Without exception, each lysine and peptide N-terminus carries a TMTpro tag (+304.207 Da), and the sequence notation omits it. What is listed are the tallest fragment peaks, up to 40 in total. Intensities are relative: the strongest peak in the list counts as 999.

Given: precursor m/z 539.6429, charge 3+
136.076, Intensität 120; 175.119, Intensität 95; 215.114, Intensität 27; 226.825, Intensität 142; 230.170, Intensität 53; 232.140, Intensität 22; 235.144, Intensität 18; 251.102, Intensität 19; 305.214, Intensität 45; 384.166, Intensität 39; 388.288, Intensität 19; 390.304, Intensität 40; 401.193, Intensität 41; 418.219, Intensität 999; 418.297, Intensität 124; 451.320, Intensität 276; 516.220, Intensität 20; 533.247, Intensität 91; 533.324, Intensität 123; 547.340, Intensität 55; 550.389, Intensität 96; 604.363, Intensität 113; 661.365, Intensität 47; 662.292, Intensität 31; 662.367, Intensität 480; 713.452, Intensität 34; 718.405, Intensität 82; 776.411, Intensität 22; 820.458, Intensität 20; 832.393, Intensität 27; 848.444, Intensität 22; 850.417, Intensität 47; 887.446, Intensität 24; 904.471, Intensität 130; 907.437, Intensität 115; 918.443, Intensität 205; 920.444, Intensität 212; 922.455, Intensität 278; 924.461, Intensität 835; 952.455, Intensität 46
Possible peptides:
* IDANADYVK 0.99
Modifications: only the fixed ones; Chemical formula: C60[13C]14H119N13[15N]4O22; Calculated mass: 1615.9067 Da; Backbone bonds with an ion: 7 of 8; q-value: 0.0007; Protein match: Uncharacterized protein (Bd2922, Q6MJ61); Taxon: Bdellovibrio bacteriovorus; Neutral mass: 1615.907 Da; Stretches of unproven order: A5-D6
Matched peaks:
- 136.076: immonium Y
- 305.214: whole tag
- 390.304: a1
- 418.297: b1
- 451.320: y1
- 533.324: b2
- 550.389: y2
- 604.363: b3
- 713.452: y3
- 718.405: b4
- 887.446: b6-NH3
- 904.471: b6

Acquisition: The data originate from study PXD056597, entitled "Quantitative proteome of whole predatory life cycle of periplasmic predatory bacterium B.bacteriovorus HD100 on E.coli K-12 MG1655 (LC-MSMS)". Species sampled: Bdellovibrio bacteriovorus HD100. Proteolytic enzyme: trypsin. The experiment used Orbitrap Fusion Lumos as its mass spectrometer.